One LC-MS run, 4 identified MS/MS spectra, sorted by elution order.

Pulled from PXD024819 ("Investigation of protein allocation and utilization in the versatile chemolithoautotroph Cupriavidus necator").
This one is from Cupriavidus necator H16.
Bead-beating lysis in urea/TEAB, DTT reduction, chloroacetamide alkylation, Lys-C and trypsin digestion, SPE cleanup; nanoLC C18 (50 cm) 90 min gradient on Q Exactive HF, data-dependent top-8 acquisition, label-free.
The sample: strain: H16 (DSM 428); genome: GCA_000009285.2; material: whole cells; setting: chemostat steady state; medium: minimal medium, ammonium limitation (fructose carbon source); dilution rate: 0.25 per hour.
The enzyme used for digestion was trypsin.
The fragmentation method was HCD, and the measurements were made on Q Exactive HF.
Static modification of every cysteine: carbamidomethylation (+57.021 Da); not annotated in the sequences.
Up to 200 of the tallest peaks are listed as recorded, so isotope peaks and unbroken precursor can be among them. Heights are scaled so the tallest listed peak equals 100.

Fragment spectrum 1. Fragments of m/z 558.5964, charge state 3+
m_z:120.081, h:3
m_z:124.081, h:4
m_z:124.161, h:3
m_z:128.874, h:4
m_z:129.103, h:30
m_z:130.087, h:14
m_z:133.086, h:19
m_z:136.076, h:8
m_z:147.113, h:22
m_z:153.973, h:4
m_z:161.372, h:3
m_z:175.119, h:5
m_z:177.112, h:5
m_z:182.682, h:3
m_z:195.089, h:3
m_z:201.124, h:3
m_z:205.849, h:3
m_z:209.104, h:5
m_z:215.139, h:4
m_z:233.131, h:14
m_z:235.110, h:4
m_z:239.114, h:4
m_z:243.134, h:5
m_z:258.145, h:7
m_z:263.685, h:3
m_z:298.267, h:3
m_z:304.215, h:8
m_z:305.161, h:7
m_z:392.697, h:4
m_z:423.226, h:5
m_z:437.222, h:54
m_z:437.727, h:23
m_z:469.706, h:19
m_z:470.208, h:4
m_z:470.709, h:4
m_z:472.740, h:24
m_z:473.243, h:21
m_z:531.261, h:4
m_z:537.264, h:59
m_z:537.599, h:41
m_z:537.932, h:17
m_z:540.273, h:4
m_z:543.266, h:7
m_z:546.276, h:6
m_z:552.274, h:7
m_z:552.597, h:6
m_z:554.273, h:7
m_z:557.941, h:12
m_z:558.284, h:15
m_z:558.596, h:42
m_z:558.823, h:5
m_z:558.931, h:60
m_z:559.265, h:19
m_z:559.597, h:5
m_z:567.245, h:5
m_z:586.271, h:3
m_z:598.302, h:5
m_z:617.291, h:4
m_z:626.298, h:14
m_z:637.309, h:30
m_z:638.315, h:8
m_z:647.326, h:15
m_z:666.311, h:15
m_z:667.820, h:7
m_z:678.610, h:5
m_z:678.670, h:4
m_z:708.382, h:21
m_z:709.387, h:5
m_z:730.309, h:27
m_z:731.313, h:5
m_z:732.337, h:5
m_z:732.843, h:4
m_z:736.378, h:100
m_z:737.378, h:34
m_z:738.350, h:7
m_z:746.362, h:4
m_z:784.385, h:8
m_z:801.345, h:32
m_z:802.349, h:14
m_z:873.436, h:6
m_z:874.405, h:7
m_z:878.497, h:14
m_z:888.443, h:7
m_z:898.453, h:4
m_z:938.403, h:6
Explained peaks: 147.113 -> y1+ +K, 567.245 -> y5+, 730.309 -> y6+ +Y, 801.345 -> y7+ +A, 938.403 -> y8+ +H, 469.706 -> y8++, 637.309 -> b4+, 736.378 -> b5+ +V, 873.436 -> b6+ +H, 437.222 -> b6++, 472.740 -> b7++ +A, 554.273 -> b8++ +Y, 626.298 -> b10++ +SG, 129.103 -> y1-H2O+, 130.087 -> y1-NH3+, 258.145 -> y2-H2O+, 666.311 -> y6-CH4SO+, 874.405 -> y8-CH4SO+, 617.291 -> b10-H2O++, 708.382 -> a5+, 537.264 -> precursor-CH4SO+++, 552.597 -> precursor-H2O+++, 558.596 -> precursor+++, 209.104 -> HA internal, 235.110 -> AY internal, 136.076 -> immonium Y, 437.727 -> b6++ iso1, 470.208 -> y8++ iso1, 470.709 -> y8++ iso2, 473.243 -> b7++ iso1, 537.599 -> precursor-CH4SO+++ iso1, 537.932 -> precursor-CH4SO+++ iso2, 558.931 -> precursor+++ iso1, 559.265 -> precursor+++ iso2, 559.597 -> precursor+++ iso3, 638.315 -> b4+ iso1, 709.387 -> a5+ iso1, 731.313 -> y6+ iso1, 737.378 -> b5+ iso1, 802.349 -> y7+ iso1
First choice: RW[Dioxidation]YVVHAYSGM[Oxidation]EK
How sure: 0.85
Error: +0.4 ppm | Neutral mass: 1672.767 Da

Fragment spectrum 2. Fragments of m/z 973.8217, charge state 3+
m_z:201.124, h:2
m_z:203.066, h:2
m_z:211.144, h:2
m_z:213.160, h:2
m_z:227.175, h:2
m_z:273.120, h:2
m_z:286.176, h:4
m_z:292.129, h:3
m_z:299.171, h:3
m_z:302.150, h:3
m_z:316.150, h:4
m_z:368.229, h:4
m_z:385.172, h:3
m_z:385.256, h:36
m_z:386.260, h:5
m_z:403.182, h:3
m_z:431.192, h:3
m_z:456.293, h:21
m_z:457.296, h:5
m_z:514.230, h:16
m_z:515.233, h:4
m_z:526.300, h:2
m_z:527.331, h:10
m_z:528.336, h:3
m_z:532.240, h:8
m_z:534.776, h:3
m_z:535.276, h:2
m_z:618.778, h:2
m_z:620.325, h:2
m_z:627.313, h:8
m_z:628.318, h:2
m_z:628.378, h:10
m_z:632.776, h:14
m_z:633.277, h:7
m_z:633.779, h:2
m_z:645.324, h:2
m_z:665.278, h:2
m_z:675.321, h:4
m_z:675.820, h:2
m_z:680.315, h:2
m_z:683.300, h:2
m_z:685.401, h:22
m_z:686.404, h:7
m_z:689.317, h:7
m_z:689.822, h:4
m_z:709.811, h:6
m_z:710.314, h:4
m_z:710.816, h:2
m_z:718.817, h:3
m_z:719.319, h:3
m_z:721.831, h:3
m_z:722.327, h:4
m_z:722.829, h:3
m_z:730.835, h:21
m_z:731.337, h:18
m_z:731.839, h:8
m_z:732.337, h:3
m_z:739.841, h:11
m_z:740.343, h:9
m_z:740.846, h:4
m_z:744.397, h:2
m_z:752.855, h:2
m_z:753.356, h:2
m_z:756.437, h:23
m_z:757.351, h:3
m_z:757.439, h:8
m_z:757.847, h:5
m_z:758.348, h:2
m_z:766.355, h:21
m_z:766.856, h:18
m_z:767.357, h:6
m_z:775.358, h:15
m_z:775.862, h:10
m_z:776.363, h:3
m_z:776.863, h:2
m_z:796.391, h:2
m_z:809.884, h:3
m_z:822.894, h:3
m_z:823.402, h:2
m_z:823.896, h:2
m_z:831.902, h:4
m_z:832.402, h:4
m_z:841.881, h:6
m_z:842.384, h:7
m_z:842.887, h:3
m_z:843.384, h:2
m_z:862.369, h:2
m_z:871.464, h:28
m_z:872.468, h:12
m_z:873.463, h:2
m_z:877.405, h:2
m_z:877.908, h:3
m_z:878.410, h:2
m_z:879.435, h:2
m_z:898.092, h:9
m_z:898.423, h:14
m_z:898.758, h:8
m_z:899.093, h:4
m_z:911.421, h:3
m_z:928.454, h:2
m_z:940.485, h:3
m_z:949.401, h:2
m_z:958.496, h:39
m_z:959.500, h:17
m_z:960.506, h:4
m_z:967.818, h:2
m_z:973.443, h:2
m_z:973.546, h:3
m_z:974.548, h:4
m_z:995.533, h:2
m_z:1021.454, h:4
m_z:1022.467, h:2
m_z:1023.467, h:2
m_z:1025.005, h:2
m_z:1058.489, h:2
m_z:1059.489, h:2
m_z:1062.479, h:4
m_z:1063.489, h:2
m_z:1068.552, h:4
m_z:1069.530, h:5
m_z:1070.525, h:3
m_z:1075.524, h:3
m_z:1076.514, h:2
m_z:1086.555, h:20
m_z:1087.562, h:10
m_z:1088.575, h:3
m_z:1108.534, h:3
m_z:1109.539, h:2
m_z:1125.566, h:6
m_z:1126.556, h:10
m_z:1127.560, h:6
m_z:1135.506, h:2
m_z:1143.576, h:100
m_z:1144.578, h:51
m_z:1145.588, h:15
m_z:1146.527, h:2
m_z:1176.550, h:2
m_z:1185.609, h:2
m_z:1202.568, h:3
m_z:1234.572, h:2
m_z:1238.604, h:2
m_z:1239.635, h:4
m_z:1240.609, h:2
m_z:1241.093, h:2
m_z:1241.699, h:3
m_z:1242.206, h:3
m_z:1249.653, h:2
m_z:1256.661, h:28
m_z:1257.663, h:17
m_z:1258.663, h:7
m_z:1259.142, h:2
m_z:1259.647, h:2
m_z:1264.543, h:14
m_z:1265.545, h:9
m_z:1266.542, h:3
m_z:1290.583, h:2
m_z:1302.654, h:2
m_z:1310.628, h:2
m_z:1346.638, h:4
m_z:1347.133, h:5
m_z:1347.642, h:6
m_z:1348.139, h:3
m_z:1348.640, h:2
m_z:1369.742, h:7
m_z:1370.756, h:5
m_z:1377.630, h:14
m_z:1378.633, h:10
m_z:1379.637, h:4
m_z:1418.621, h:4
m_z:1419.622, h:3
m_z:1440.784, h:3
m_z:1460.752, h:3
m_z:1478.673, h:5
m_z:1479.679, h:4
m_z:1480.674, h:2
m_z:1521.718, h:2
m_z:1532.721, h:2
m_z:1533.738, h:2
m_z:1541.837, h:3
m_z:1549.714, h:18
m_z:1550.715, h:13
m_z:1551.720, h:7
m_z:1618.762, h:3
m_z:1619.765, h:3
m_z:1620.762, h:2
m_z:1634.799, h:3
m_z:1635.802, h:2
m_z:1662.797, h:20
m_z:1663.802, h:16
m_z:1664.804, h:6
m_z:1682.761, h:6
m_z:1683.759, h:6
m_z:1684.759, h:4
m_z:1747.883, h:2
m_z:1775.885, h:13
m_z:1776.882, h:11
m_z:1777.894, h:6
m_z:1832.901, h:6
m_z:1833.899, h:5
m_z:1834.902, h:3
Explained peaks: 385.256 -> y3+ +PLR, 456.293 -> y4+ +A, 527.331 -> y5+ +A, 628.378 -> y6+ +T, 685.401 -> y7+ +G, 756.437 -> y8+ +A, 871.464 -> y9+ +D, 958.496 -> y10+ +S, 1086.555 -> y11+ +Q, 1143.576 -> y12+ +G, 1256.661 -> y13+ +L, 1369.742 -> y14+ +L, 1440.784 -> y15+ +A, 1541.837 -> y16+ +T, 203.066 -> b2+ +SD, 316.150 -> b3+ +L, 403.182 -> b4+ +S, 665.278 -> b6+ +FD, 1021.454 -> b9+ +EAR, 1135.506 -> b10+ +N, 1264.543 -> b11+ +E, 632.776 -> b11++, 1377.630 -> b12+ +I, 689.317 -> b12++, 1478.673 -> b13+ +T, 739.841 -> b13++, 1549.714 -> b14+ +A, 775.358 -> b14++, 1662.797 -> b15+ +L, 831.902 -> b15++, 1775.885 -> b16+ +L, 1832.901 -> b17+ +G, 368.229 -> y3-NH3+, 940.485 -> y10-H2O+, 1068.552 -> y11-H2O+, 1069.530 -> y11-NH3+, 534.776 -> y11-H2O++, 1125.566 -> y12-H2O+, 1126.556 -> y12-NH3+, 1239.635 -> y13-NH3+, 620.325 -> y13-NH3++, 385.172 -> b4-H2O+, 532.240 -> b5-H2O+, 680.315 -> b12-H2O++, 730.835 -> b13-H2O++, 766.355 -> b14-H2O++, 822.894 -> b15-H2O++, 879.435 -> b16-H2O++, 1108.534 -> b21-H2O++, 1521.718 -> a14+, 1634.799 -> a15+, 1747.883 -> a16+, 967.818 -> precursor-NH3+++, 201.124 -> LS internal, 211.144 -> PL internal, 227.175 -> LL internal, 273.120 -> GQS internal, 286.176 -> ITA internal, 299.171 -> LGQ internal, 386.260 -> y3+ iso1, 457.296 -> y4+ iso1, 528.336 -> y5+ iso1, 535.276 -> y11-H2O++ iso1, 633.277 -> b11++ iso1, 633.779 -> b11++ iso2, 686.404 -> y7+ iso1, 689.822 -> b12++ iso1, 731.337 -> b13-H2O++ iso1, 731.839 -> b13-H2O++ iso2, 732.337 -> b13-H2O++ iso3, 740.343 -> b13++ iso1, 740.846 -> b13++ iso2, 757.439 -> y8+ iso1, 766.856 -> b14-H2O++ iso1, 767.357 -> b14-H2O++ iso2, 775.862 -> b14++ iso1, 776.363 -> b14++ iso2, 776.863 -> b14++ iso3, 823.402 -> b15-H2O++ iso1, 823.896 -> b15-H2O++ iso2, 832.402 -> b15++ iso1, 872.468 -> y9+ iso1, 959.500 -> y10+ iso1, 960.506 -> y10+ iso2, 1070.525 -> y11-NH3+ iso1, 1087.562 -> y11+ iso1, 1088.575 -> y11+ iso2, 1127.560 -> y12-NH3+ iso1, 1144.578 -> y12+ iso1, 1145.588 -> y12+ iso2, 1257.663 -> y13+ iso1, 1258.663 -> y13+ iso2, 1265.545 -> b11+ iso1, 1266.542 -> b11+ iso2, 1370.756 -> y14+ iso1, 1378.633 -> b12+ iso1, 1379.637 -> b12+ iso2, 1479.679 -> b13+ iso1, 1480.674 -> b13+ iso2, 1550.715 -> b14+ iso1, 1551.720 -> b14+ iso2, 1635.802 -> a15+ iso1, 1663.802 -> b15+ iso1, 1664.804 -> b15+ iso2, 1776.882 -> b16+ iso1, 1777.894 -> b16+ iso2, 1833.899 -> b17+ iso1, 1834.902 -> b17+ iso2
First choice: SDLSFDEARNEITALLGQSDAGTAAPLR isolated at M+1
How sure: 0.99
Neutral mass: 2918.443 Da (M+1 peak)

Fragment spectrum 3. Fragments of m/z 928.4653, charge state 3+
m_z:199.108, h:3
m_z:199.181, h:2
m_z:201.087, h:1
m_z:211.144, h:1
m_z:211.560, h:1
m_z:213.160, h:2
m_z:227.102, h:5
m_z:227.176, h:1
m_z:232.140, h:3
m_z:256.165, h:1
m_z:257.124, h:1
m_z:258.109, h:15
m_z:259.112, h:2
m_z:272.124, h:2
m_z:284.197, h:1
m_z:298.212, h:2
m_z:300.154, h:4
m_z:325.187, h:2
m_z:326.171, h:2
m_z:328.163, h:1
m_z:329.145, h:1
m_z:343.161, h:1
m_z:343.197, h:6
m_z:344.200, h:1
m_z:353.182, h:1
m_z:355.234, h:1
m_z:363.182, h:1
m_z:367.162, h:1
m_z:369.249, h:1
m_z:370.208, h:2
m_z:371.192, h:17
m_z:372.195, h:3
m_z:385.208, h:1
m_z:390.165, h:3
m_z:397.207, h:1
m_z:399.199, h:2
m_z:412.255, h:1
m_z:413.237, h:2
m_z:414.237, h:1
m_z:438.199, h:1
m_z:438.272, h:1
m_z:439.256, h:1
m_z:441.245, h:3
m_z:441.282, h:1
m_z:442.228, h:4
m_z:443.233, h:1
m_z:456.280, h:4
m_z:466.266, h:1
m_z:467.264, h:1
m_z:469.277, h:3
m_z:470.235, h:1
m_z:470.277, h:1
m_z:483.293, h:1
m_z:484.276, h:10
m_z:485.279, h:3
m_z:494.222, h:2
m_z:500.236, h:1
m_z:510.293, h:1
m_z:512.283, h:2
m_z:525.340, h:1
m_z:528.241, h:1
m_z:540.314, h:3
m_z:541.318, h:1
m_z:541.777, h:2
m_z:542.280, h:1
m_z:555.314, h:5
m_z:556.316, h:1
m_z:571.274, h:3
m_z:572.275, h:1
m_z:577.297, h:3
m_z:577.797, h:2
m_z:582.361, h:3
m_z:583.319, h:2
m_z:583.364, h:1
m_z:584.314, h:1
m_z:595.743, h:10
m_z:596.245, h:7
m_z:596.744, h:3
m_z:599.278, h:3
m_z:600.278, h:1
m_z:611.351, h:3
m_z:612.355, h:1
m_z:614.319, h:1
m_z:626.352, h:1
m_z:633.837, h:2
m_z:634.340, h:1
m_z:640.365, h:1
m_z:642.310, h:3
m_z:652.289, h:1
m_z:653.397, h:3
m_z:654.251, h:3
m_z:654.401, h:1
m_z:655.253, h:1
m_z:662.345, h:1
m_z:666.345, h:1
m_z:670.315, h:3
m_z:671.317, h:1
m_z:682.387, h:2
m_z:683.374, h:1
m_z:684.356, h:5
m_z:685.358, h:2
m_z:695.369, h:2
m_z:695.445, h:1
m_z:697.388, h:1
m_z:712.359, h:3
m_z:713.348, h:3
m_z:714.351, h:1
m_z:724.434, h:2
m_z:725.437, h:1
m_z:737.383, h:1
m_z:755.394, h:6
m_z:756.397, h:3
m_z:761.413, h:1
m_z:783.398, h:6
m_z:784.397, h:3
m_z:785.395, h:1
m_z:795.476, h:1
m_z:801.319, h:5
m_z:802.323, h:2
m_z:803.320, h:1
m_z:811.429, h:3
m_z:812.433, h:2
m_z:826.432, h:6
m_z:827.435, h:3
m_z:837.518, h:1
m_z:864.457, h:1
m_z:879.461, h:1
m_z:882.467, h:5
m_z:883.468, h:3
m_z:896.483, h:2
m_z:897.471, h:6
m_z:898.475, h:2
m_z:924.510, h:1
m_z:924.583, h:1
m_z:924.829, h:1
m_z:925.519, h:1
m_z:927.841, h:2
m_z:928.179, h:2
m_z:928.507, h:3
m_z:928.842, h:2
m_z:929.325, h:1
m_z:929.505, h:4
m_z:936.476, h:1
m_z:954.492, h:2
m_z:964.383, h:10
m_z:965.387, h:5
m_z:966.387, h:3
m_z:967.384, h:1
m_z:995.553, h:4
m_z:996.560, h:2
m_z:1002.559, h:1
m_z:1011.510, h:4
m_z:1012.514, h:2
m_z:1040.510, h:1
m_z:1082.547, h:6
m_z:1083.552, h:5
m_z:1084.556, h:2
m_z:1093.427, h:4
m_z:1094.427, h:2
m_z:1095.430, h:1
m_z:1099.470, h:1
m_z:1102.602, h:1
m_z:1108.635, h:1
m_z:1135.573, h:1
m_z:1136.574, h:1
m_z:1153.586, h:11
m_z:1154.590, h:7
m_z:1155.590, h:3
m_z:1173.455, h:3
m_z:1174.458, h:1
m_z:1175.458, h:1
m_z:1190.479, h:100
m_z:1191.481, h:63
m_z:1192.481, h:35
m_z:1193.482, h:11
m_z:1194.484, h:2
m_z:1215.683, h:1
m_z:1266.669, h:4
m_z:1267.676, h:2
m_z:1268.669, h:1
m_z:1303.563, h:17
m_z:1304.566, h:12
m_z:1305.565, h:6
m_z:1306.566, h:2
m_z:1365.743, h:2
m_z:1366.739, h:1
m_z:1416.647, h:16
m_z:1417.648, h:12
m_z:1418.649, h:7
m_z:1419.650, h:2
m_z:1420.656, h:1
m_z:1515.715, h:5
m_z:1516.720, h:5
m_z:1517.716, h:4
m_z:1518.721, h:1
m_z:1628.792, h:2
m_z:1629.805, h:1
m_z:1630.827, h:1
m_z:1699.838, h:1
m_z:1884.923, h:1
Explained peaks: 232.140 -> y2+ +GR, 363.182 -> y3+ +M, 494.222 -> y4+ +M, 654.251 -> y5+ +C, 801.319 -> y6+ +F, 964.383 -> y7+ +Y, 1093.427 -> y8+ +E, 1190.479 -> y9+ +P, 595.743 -> y9++, 1303.563 -> y10+ +L, 652.289 -> y10++, 1416.647 -> y11+ +L, 1515.715 -> y12+ +V, 1628.792 -> y13+ +L, 1699.838 -> y14+ +A, 1884.923 -> y17+ +GGA, 258.109 -> b3+ +ADA, 371.192 -> b4+ +L, 484.276 -> b5+ +I, 555.314 -> b6+ +A, 684.356 -> b7+ +E, 755.394 -> b8+ +A, 826.432 -> b9+ +A, 897.471 -> b10+ +A, 954.492 -> b11+ +G, 1011.510 -> b12+ +G, 1082.547 -> b13+ +A, 1153.586 -> b14+ +A, 1266.669 -> b15+ +L, 1365.743 -> b16+ +V, 1173.455 -> y9-NH3+, 1040.510 -> y20-H2O++, 353.182 -> b4-H2O+, 466.266 -> b5-H2O+, 666.345 -> b7-H2O+, 737.383 -> b8-H2O+, 879.461 -> b10-H2O+, 936.476 -> b11-H2O+, 1135.573 -> b14-H2O+, 343.197 -> a4+, 456.280 -> a5+, 199.108 -> PE-CO internal, 199.181 -> LI-CO internal, 201.087 -> AE internal, 211.144 -> LP internal, 213.160 -> LV internal, 227.102 -> PE internal, 227.176 -> LI internal, 256.165 -> AAL internal, 257.124 -> AAGG internal, 272.124 -> AEA internal, 284.197 -> ALV internal, 298.212 -> ALI internal, 300.154 -> DAL internal, 343.161 -> AEAA internal, 355.234 -> AALV internal, 369.249 -> ALIA internal, 385.208 -> IAEA internal, 390.165 -> PEY internal, 413.237 -> DALI internal, 259.112 -> b3+ iso1, 344.200 -> a4+ iso1, 372.195 -> b4+ iso1, 414.237 -> DALI internal iso1, 485.279 -> b5+ iso1, 556.316 -> b6+ iso1, 596.245 -> y9++ iso1, 596.744 -> y9++ iso2, 655.253 -> y5+ iso1, 685.358 -> b7+ iso1, 756.397 -> b8+ iso1, 802.323 -> y6+ iso1, 803.320 -> y6+ iso2, 827.435 -> b9+ iso1, 898.475 -> b10+ iso1, 965.387 -> y7+ iso1, 966.387 -> y7+ iso2, 967.384 -> y7+ iso3, 1012.514 -> b12+ iso1, 1083.552 -> b13+ iso1, 1084.556 -> b13+ iso2, 1094.427 -> y8+ iso1, 1095.430 -> y8+ iso2, 1136.574 -> b14-H2O+ iso1, 1154.590 -> b14+ iso1, 1155.590 -> b14+ iso2, 1174.458 -> y9-NH3+ iso1, 1175.458 -> y9-NH3+ iso2, 1191.481 -> y9+ iso1, 1192.481 -> y9+ iso2, 1193.482 -> y9+ iso3, 1267.676 -> b15+ iso1, 1268.669 -> b15+ iso2, 1304.566 -> y10+ iso1, 1305.565 -> y10+ iso2, 1306.566 -> y10+ iso3, 1366.739 -> b16+ iso1, 1417.648 -> y11+ iso1, 1418.649 -> y11+ iso2, 1419.650 -> y11+ iso3, 1516.720 -> y12+ iso1, 1517.716 -> y12+ iso2, 1518.721 -> y12+ iso3, 1629.805 -> y13+ iso1
First choice: ADALIAEAAAGGAALVLLPEYFCMMGR isolated at M+2
How sure: 0.99
Neutral mass: 2782.374 Da (M+2 peak)

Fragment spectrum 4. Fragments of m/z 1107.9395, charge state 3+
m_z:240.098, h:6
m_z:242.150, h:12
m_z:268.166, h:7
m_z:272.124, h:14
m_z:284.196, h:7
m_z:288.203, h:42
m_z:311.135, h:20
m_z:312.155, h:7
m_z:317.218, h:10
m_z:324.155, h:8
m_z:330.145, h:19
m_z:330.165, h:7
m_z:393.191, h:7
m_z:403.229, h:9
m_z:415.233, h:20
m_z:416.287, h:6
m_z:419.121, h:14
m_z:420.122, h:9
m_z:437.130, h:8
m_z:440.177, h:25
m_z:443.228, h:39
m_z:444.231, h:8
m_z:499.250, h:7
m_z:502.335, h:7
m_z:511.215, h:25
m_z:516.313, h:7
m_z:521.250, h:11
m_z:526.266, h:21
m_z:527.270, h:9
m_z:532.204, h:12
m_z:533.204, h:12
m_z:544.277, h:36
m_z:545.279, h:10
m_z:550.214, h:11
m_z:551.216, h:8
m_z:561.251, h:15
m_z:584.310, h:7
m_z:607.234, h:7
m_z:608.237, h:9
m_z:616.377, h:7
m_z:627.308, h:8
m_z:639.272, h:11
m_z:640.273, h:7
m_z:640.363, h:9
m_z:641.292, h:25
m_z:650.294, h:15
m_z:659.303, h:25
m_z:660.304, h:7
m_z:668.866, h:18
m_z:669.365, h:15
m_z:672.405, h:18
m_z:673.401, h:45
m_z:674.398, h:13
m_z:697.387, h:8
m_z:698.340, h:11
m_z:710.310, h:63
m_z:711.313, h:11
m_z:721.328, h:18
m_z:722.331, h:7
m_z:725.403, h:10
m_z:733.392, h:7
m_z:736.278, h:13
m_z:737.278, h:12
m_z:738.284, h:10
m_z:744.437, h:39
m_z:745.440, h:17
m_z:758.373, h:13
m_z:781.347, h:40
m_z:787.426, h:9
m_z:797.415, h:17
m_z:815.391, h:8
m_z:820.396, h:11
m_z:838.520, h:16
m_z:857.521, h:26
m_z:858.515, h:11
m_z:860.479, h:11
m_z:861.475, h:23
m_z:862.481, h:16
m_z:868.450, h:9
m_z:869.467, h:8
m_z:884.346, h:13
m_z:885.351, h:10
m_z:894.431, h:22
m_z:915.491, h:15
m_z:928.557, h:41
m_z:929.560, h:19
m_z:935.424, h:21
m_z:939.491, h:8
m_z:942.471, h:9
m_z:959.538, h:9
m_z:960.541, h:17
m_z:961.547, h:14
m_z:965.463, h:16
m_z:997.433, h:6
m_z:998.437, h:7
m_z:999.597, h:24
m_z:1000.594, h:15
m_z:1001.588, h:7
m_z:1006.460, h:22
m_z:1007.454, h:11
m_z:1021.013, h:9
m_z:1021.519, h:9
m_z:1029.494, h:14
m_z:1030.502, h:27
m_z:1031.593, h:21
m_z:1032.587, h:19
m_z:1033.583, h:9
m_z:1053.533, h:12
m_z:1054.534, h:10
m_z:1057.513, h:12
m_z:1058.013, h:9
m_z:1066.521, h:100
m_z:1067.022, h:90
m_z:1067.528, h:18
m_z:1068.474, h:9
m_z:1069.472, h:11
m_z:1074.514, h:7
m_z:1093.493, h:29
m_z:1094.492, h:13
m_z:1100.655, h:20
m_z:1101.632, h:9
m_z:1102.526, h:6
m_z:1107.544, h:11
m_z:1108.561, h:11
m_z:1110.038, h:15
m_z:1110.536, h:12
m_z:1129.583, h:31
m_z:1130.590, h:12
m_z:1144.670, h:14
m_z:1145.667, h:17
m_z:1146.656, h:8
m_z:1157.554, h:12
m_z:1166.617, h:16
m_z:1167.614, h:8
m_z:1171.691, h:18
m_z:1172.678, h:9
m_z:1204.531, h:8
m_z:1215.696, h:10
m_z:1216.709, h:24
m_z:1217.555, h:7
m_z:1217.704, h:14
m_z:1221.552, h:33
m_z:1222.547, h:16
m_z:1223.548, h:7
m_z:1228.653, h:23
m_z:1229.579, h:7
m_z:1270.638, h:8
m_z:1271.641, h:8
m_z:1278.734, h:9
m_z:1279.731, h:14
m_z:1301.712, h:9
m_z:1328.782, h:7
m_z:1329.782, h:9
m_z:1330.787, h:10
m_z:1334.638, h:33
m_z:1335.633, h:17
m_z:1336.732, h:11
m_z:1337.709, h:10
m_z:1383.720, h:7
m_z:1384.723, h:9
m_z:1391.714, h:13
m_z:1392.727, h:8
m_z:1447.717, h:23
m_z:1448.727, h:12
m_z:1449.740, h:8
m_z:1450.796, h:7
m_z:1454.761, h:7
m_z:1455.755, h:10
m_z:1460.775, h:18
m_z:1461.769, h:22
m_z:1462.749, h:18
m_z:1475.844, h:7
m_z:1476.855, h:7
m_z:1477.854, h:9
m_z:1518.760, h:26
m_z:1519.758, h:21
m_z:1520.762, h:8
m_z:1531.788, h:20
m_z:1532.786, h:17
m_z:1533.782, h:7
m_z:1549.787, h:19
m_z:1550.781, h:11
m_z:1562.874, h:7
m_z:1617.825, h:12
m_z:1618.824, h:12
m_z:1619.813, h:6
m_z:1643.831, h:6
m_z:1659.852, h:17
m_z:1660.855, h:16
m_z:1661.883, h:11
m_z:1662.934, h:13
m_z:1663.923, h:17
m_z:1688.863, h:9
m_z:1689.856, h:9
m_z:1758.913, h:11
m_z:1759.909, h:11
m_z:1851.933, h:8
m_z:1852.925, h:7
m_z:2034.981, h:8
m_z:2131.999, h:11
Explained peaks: 288.203 -> y2+ +LR, 502.335 -> y4+ +TL, 616.377 -> y5+ +N, 673.401 -> y6+ +G, 744.437 -> y7+ +A, 857.521 -> y8+ +L, 928.557 -> y9+ +A, 999.597 -> y10+ +A, 1100.655 -> y11+ +T, 1171.691 -> y12+ +A, 1531.788 -> y15+ +ACE, 1659.852 -> y16+ +Q, 1758.913 -> y17+ +V, 499.250 -> b6+, 627.308 -> b7+ +Q, 698.340 -> b8+ +A, 797.415 -> b9+ +V, 868.450 -> b10+ +A, 939.491 -> b11+ +A, 1053.533 -> b12+ +N, 1166.617 -> b13+ +I, 1336.732 -> b15+ +IG, 1562.874 -> b17+ +LL, 242.150 -> AGI internal, 284.196 -> IIG internal, 674.398 -> y6+ iso1, 745.440 -> y7+ iso1, 929.560 -> y9+ iso1, 1000.594 -> y10+ iso1, 1001.588 -> y10+ iso2, 1054.534 -> b12+ iso1, 1167.614 -> b13+ iso1, 1532.786 -> y15+ iso1, 1533.782 -> y15+ iso2, 1660.855 -> y16+ iso1, 1759.909 -> y17+ iso1
First choice: AAGIDAQAVAANIIGLLVQACEATAALAGNTLLR isolated at M+1
How sure: 0.99
Neutral mass: 3320.797 Da (M+1 peak)